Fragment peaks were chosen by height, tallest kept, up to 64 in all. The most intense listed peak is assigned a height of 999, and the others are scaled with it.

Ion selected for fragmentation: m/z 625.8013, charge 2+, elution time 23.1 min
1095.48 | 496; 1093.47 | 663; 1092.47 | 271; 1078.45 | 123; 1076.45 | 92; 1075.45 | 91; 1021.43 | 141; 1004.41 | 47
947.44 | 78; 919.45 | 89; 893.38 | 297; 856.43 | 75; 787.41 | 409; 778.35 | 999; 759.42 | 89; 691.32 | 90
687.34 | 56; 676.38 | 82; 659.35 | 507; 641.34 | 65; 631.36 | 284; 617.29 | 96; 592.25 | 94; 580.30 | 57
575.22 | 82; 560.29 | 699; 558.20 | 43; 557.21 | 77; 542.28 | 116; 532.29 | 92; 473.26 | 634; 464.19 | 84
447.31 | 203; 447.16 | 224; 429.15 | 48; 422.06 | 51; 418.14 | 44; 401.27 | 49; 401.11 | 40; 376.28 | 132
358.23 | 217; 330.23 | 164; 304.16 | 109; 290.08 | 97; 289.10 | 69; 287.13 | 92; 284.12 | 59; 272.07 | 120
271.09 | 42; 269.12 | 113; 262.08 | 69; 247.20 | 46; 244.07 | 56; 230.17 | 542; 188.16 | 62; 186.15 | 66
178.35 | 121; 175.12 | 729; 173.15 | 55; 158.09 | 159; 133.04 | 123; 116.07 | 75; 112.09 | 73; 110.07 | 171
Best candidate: [+229.1629]-QDSVQC[+57.0215]ER
Estimated probability: 99%
Modified residues: a TMT 6/10/11-plex tag on the N-terminus and carbamidomethylation on C6; Molecular formula: C46[13C]4H84N15[15N]O19S; Mass error: -3.5 ppm; Intensity explained: 67%; Bonds covered: 7 of 7; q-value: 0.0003
Fragment annotation:
| m/z | ion |
|---|---|
| 778.35 | y6 |
| 175.12 | y1 |
| 560.29 | b3 |
| 473.26 | b2 |
| 230.17 | intact tag |
| 659.35 | b4 |
| 787.41 | b5 |
| 893.38 | y7 |
| 631.36 | a4 |
| 447.16 | y3-NH3 |
| 358.23 | b1 |
| 330.23 | a1 |
| 158.09 | y1-NH3 |
| 133.04 | imm C(cam) |
| 272.07 | int C[+57.0215]E-H2O |
| 542.28 | b3-H2O |
| 304.16 | y2 |
| 290.08 | int C[+57.0215]E |
| 617.29 | prec-NH3 2+ |
| 592.25 | y4 |
| 287.13 | y2-NH3 |
| 532.29 | a3 |
| 691.32 | y5 |
| 919.45 | a6 |
| 759.42 | a5 |
| 464.19 | y3 |
| 575.22 | y4-NH3 |
| 947.44 | b6 |
| 112.09 | imm R-NH3 |
| 262.08 | int C[+57.0215]E-CO |
| 289.10 | int QC[+57.0215] |
| 641.34 | b4-H2O |
| 418.14 | int QC[+57.0215]E |

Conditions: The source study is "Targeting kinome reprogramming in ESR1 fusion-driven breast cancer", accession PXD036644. Organisms in this study: Homo sapiens and Mus musculus. Cryo-pulverized tumors lysed in 8M urea, LysC/trypsin digested, TMT11 labelled, high-pH RP fractionated (96 to 25 fractions); Fe-NTA phosphopeptide enrichment; Easy-nLC 1200 with Orbitrap Fusion Lumos, HCD. The sample: material: patient-derived xenograft tumor; clinical group: ER-positive breast cancer; fraction: 04. Proteolysis: trypsin. Fragmented by HCD.